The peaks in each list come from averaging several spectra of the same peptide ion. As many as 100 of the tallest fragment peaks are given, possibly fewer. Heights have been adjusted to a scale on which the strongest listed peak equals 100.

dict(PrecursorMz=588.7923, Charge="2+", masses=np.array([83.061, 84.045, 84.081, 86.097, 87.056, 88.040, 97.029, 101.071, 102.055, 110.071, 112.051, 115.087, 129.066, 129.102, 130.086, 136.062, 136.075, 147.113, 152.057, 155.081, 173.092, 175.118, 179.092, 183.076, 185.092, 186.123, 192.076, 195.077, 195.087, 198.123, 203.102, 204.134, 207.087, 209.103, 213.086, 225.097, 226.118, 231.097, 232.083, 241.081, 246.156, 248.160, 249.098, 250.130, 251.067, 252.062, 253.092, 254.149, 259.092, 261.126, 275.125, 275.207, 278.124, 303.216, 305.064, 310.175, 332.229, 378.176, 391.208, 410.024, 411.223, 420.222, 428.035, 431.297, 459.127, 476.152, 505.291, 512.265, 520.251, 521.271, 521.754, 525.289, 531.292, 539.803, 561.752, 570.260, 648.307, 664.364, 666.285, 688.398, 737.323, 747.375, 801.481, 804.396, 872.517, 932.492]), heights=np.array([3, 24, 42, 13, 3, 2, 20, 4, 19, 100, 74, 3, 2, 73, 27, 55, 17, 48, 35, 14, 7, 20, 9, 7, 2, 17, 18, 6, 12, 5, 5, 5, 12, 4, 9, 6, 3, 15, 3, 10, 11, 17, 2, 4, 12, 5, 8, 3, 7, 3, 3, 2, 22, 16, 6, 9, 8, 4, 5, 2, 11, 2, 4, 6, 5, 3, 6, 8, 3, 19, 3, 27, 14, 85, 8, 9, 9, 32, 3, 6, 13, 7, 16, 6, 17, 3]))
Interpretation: S[Phospho]HAIEQVGKK
Confidence: 99%
Modified residues: phosphorylation on S1; Calculated mass: 1175.5700 Da; Matched intensity: 46%; Protein's organism: Escherichia coli
Assignments:
imm(E-18)	84.045
imm(K-17)	84.081
imm(L/I)	86.097
imm(Q)	101.071
imm(E)	102.055
imm(H)	110.071
y1-18	129.102
y1-17	130.086
y1	147.113
b2-98	207.087
y2	275.207
b3-98	278.124
b2	305.064
y3	332.229
b4-98	391.208
y4	431.297
y9^2	505.291
b5-98	520.251
precursor-98^2	539.803
b6-98	648.307
y6	688.398
b7-98	747.375
y7	801.481
b8-98	804.396
y8	872.517
b9-98	932.492

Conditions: Species sampled: Escherichia coli. The spectra were recorded with HCD fragmentation.